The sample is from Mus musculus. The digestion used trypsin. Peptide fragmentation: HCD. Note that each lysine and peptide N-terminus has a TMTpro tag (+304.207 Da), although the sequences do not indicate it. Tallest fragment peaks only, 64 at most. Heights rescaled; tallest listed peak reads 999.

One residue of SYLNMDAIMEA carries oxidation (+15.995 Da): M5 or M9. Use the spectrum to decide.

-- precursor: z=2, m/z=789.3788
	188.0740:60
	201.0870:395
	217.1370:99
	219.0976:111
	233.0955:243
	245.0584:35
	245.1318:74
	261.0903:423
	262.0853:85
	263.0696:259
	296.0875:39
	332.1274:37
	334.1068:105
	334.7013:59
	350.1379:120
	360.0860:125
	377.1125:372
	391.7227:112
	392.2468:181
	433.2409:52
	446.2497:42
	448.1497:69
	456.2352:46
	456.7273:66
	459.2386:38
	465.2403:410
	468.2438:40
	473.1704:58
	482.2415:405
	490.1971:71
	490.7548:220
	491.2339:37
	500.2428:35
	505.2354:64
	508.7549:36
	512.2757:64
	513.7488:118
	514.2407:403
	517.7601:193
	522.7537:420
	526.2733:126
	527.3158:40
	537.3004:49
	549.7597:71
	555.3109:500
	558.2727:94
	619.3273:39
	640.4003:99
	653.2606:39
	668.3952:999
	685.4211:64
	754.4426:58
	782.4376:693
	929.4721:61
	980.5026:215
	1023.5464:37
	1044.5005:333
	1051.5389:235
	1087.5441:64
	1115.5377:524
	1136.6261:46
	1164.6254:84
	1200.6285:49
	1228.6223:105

Localization to M5 is in line with y3 at 350.1379, b6 at 1044.5005 and b7 at 1115.5377; localization to M9 is not. The residue carrying it is M5: SYLNM(+15.99)DAIMEA.

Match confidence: firm, 99%
Interpreted peaks: y2 219.0976, y3 350.1379, b1 392.2468, b2 555.3109, b3 668.3952, b4 782.4376, b5 929.4721, b6 1044.5005, b7 1115.5377, b8 1228.6223, y2-18 201.0870, y3-18 332.1274, b2-18 537.3004, b6-64 980.5026, b7-64 1051.5389, b8-64 1164.6254, a2 527.3158, a3 640.4003, a4 754.4426, a7 1087.5441, a8 1200.6285, internal-IM-28 217.1370, internal-ME-28 233.0955, internal-IM 245.1318, internal-ME 261.0903, internal-NM(+15.99) 262.0853, internal-M(+15.99)D 263.0696, internal-M(+15.99)DA 334.1068, internal-NM(+15.99)D 377.1125, internal-NM(+15.99)DA 448.1497, internal-LNM(+15.99)D 490.1971